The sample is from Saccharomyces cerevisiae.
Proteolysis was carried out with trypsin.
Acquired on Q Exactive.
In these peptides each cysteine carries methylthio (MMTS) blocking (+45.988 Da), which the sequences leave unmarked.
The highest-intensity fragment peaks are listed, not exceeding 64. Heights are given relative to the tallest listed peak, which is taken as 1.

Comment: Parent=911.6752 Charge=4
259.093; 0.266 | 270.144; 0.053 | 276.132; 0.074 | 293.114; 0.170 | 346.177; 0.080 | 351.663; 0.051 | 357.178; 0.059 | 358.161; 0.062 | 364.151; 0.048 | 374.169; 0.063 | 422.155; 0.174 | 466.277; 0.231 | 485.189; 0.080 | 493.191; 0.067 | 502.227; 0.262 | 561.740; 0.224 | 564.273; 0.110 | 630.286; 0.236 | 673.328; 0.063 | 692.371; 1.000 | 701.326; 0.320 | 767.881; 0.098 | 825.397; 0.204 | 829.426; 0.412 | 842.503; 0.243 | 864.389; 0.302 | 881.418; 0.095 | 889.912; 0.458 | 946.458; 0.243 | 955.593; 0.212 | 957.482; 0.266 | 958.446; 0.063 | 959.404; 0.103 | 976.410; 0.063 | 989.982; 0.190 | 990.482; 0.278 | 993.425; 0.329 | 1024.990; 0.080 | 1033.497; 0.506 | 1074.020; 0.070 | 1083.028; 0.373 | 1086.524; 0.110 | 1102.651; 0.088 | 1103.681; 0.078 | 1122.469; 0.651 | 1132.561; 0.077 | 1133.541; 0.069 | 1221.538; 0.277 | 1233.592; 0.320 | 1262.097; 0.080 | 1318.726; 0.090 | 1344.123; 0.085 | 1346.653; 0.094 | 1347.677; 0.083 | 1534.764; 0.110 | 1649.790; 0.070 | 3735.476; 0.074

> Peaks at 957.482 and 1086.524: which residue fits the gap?
The gap amounts to 129.042; the matching residue is glutamate (E) at residue mass 129.043.

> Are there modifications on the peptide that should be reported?
Yes, the peptide bears acetylation on the N-terminus.

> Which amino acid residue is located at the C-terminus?
That is lysine (K).

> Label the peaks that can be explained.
[(692.37, "y5"), (1122.47, "b9"), (1033.50, "y17(2+)"), (889.91, "y14(2+)"), (829.43, "y6"), (1083.03, "y18(2+)"), (701.33, "int PEFQQA"), (1233.59, "y9"), (990.48, "y16(2+) M+1"), (957.48, "y7"), (259.09, "b2"), (502.23, "int PEFQ"), (946.46, "y15(2+)"), (630.29, "int PEFQQ"), (466.28, "y3"), (825.40, "y13(2+)"), (989.98, "y16(2+)"), (422.16, "int YEE"), (293.11, "int YE"), (1534.76, "y12"), (1086.52, "y8"), (959.40, "b8"), (767.88, "y12(2+)"), (881.42, "y14-17(2+)"), (1024.99, "y17-17(2+)"), (485.19, "b4"), (1132.56, "y19(2+)"), (276.13, "int FQ"), (1649.79, "y13"), (1074.02, "y18-18(2+)"), (493.19, "int AYEE"), (374.17, "int PEF"), (358.16, "int EEV"), (364.15, "int AYE")]

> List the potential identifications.
(ac)-SEPEFQQAYEEVVSSLEDSTLFEQHPEYRK
Estimated confidence: near certain

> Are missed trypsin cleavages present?
1, located after R29.

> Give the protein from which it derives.
NADP-specific glutamate dehydrogenase 1 (GDH1, P07262), residues 2 to 31.